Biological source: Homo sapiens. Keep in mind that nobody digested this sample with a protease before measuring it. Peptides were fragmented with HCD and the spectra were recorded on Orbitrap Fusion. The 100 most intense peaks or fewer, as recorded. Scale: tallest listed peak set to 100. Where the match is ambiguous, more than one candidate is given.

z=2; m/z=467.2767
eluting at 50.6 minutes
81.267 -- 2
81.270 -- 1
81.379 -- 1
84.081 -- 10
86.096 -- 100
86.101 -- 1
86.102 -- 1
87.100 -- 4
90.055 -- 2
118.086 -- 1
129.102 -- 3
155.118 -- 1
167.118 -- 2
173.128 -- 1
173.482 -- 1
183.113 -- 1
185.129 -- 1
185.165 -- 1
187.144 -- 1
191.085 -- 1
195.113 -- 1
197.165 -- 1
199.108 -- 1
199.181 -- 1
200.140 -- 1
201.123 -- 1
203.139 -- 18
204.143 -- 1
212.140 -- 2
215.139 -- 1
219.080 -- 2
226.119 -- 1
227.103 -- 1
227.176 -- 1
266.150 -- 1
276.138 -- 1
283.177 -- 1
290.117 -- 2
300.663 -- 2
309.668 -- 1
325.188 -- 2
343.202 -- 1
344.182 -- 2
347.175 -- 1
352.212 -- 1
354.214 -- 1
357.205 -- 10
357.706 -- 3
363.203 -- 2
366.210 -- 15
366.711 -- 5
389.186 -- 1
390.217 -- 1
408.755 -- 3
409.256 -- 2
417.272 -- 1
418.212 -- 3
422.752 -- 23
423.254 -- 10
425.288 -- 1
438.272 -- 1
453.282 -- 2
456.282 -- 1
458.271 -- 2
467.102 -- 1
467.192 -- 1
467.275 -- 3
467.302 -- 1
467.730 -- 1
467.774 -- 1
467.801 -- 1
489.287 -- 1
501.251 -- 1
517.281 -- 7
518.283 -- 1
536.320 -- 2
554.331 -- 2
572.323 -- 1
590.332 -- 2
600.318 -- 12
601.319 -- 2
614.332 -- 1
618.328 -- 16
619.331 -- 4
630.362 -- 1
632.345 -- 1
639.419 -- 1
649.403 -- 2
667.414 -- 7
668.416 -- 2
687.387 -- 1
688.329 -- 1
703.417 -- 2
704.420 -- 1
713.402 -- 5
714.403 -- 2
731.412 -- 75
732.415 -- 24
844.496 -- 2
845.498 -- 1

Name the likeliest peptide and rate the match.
{"KM[+15.9949]AAVTLLA": "99%"}

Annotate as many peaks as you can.
- immonium K-NH3, 84.081
- immonium L/I, 86.096
- immonium L/I iso1, 87.100
- y1, 90.055
- internal VT-CO, 173.128
- internal VT-H2O, 183.113
- y2-H2O, 185.129
- internal TL-CO, 187.144
- internal M[+15.9949]A-CO, 191.085
- internal LL-CO, 199.181
- internal VT, 201.123
- y2, 203.139
- y2 iso1, 204.143
- b2-CH4SO, 212.140
- internal TL, 215.139
- internal M[+15.9949]A, 219.080
- internal LL, 227.176
- b2, 276.138
- b3-CH4SO, 283.177
- internal M[+15.9949]AA, 290.117
- b6-H2O++, 300.663
- b6++, 309.668
- b3, 347.175
- b4-CH4SO, 354.214
- b7-H2O++, 357.205
- b7-H2O++ iso1, 357.706
- b7++, 366.210
- b7++ iso1, 366.711
- internal M[+15.9949]AAV, 389.186
- a4, 390.217
- y4, 417.272
- b4, 418.212
- b8++, 422.752
- b8++ iso1, 423.254
- b5-CH4SO, 453.282
- precursor-H2O++, 458.271
- precursor++, 467.275
- precursor++ iso1, 467.774
- a5, 489.287
- b5, 517.281
- b5 iso1, 518.283
- b6-CH4SO, 554.331
- a6, 590.332
- b6-H2O, 600.318
- b6-H2O iso1, 601.319
- b6, 618.328
- b6 iso1, 619.331
- b7-CH4SO, 667.414
- b7-CH4SO iso1, 668.416
- a7, 703.417
- a7 iso1, 704.420
- b7-H2O, 713.402
- b7-H2O iso1, 714.403
- b7, 731.412
- b7 iso1, 732.415
- b8, 844.496
- b8 iso1, 845.498